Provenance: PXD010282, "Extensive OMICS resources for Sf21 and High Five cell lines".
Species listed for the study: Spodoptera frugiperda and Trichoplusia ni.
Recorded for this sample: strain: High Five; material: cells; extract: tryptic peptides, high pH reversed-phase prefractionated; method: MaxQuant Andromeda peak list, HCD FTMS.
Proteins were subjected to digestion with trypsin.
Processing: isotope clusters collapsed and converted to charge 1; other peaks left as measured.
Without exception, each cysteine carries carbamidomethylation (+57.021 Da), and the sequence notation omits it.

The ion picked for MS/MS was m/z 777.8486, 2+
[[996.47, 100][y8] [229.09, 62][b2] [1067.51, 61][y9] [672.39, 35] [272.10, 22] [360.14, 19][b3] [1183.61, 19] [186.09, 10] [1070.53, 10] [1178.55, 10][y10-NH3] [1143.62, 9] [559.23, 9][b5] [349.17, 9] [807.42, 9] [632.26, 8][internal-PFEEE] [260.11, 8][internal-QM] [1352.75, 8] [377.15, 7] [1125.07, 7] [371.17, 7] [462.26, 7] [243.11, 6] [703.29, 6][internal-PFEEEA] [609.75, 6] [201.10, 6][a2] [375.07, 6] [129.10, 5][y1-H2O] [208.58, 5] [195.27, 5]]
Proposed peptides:
  [Carbamyl]-GQMQAPFEEEAFK (confidence 40%)
Precursor neutral mass: 1553.683 Da